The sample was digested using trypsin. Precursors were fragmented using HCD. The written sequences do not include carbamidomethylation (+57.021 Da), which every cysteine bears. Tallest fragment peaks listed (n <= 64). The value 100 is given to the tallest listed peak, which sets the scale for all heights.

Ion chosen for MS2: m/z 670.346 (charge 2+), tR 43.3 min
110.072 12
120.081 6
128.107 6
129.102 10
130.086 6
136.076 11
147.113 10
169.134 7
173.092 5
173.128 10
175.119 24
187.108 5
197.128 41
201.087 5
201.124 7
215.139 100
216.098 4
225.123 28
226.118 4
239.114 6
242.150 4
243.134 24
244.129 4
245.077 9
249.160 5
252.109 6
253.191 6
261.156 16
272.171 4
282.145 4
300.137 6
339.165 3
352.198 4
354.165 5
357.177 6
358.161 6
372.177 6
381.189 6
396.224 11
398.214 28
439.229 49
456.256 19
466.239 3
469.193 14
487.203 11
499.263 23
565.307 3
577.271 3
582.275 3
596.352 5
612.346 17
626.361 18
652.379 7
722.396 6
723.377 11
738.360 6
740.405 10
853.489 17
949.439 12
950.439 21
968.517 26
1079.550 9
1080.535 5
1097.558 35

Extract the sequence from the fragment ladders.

Precursor m/z 670.346 at 2+ works out to 1338.677 Da neutral mass.

y ladder as read from the C-terminus, with water plus a proton (19.018) as the base:
y1 147.113: +128.095 = K
y2 261.156: +114.043 = N
y3 398.214: +137.058 = H
y4 499.263: +101.049 = T
y5 612.346: +113.083 = L/I
y6 740.405: +128.059 = Q
y7 853.489: +113.084 = L/I
y8 968.517: +115.028 = D
y9 1097.558: +129.041 = E
Going from the last y ion to the whole peptide (MH+): 242.13 = possibly E + L/I, or K + N (order not shown)

b ladder (N-terminus first), start = proton (1.007):
b2 243.134: +242.127 = possibly E + L/I, or K + N (order not shown)
b3 372.177: +129.043 = E
b4 487.203: +115.026 = D

These singly charged ions give only part of the sequence: {242.127}EDLQLTHNK. Each L may be isoleucine.

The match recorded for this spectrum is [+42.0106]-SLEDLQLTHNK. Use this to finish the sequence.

242.127 Da is [+42.0106]-SL, whose residues add up to 242.127.
Peptide mass: 1338.678 Da (calculated).

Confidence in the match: very strong, 99%
Peak assignments: 215.139 a2, 1097.558 y9, 398.214 y3, 225.123 b2-H2O, 968.517 y8, 243.134 b2, 499.263 y4, 612.346 y5, 853.489 y7, 261.156 y2, 469.193 b4-H2O, 110.072 immonium H, 487.203 b4, 723.377 y6-NH3, 147.113 y1, 740.405 y6, 129.102 y1-H2O, 245.077 int(ED), 357.177 int(DLQ), 239.114 int(TH), 722.396 y6-H2O, 358.161 int(LED), 252.109 int(HN), 372.177 b3, 381.189 y3-NH3, 130.086 y1-NH3, 1080.535 y9-NH3, 354.165 b3-H2O, 352.198 int(LTH), 242.150 int(LQ), 244.129 y2-NH3, 466.239 int(LTHN), 582.275 b5-H2O